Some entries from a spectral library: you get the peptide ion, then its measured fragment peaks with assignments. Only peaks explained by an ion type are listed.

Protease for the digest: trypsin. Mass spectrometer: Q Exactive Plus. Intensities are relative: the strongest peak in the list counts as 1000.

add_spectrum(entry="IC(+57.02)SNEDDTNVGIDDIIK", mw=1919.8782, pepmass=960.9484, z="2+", peakList=[(147.112, 136, "y1"), (246.124, 73, "a2"), (248.069, 70, "internal-C(+57.02)S"), (260.197, 101, "y2"), (274.121, 533, "b2"), (401.168, 105, "internal-GIDD"), (488.308, 87, "y4"), (603.334, 385, "y5"), (773.438, 1000, "y7"), (872.497, 231, "y8"), (986.548, 298, "y9"), (1087.593, 240, "y10"), (1202.624, 231, "y11"), (1317.641, 353, "y12"), (1428.676, 90, "y13-H2O"), (1446.698, 90, "y13"), (1560.739, 240, "y14"), (1647.754, 502, "y15")])
Confidence: very high

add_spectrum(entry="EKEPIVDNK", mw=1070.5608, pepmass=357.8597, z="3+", peakList=[(84.045, 172, "E-H2O immonium"), (84.081, 296, "K-NH3 immonium"), (86.097, 1000, "L/I immonium"), (87.055, 23, "N immonium"), (88.039, 22, "D immonium"), (102.055, 42, "a1"), (129.102, 468, "y1-H2O"), (130.086, 112, "y1-NH3"), (147.113, 175, "y1"), (209.090, 95, "internal-EP-H2O"), (215.102, 44, "internal-VD"), (227.102, 32, "internal-EP"), (240.133, 215, "b2-H2O"), (244.129, 96, "y2-NH3"), (258.143, 93, "b2"), (261.155, 492, "y2"), (329.145, 22, "internal-VDN"), (340.189, 22, "b6-NH3++"), (369.176, 247, "b3-H2O"), (376.180, 253, "y3"), (387.186, 95, "b3"), (466.229, 202, "b4-H2O"), (475.249, 436, "y4"), (484.240, 82, "b4"), (579.313, 92, "b5-H2O"), (588.339, 25, "y5"), (597.315, 27, "b5")])
Confidence: very high